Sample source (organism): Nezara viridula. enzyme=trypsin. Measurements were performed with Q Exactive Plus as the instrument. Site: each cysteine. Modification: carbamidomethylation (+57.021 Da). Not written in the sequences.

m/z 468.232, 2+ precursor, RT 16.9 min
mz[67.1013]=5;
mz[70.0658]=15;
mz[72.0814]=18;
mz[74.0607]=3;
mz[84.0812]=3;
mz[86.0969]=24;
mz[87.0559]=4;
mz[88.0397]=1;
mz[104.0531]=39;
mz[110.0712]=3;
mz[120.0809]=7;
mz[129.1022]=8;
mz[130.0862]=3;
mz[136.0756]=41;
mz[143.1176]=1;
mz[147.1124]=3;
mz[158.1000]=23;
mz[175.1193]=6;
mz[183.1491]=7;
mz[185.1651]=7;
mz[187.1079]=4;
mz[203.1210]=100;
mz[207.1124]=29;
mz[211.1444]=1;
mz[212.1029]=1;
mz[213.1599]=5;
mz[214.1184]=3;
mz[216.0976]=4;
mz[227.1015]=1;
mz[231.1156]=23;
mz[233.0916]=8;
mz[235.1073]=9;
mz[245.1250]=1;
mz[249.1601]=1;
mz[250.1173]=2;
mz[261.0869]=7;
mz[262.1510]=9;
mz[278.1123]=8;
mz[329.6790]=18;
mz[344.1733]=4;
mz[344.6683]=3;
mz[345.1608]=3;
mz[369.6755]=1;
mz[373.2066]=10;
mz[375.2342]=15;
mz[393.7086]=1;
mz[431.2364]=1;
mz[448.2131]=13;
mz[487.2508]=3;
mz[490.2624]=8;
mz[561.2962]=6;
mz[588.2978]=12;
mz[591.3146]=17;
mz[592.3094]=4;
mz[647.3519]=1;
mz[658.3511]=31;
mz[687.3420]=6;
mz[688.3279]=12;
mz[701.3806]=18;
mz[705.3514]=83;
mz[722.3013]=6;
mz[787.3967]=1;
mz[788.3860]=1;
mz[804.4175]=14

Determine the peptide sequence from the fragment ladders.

The precursor is at m/z 468.232, its charge is 2+, and its neutral mass is 934.449 Da.

y series, read from the C-terminus, starting from water plus a proton (19.018):
y1 175.1193: +156.1015 = R
y2 262.1510: +87.0317 = S
y3 375.2342: +113.0832 = L/I
y4 490.2624: +115.0282 = D
y5 591.3146: +101.0522 = T
y6 705.3514: +114.0368 = N
y7 804.4175: +99.0661 = V
Interval from the last y ion to the full peptide (MH+): 131.04 = M

b-ion series, N-terminus onward, starting at 1.007 (a proton):
b2 231.1156: +230.1083 = a gap consistent with E + T, or M + V
b3 345.1608: +114.0452 = N

Record: peptide MVNTDLSR, matched; mass 934.454 Da, calculated. The mass differences alone cannot distinguish L from I.

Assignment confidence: 99%
Fragment assignments:
y1 175.1193
y2 262.1510
y3 375.2342
y4 490.2624
y5 591.3146
y6 705.3514
y7 804.4175
b2 231.1156
b3 345.1608
y2-NH3 245.1250
y6-H2O 687.3420
y6-NH3 688.3279
y6-H2O++ 344.1733
y6-NH3++ 344.6683
y7-NH3 787.3967
y7-H2O++ 393.7086
a2 203.1210
internal VN 214.1184
internal NT 216.0976
imm V 72.0814
imm T 74.0607
imm L/I 86.0969
imm N 87.0559
imm D 88.0397
imm M 104.0531
Another precursor seems to contribute: AYITNPEK [z=2] - y1 147.1124, b2 235.1073, y3 373.2066, y4 487.2508, y5 588.2978, y6 701.3806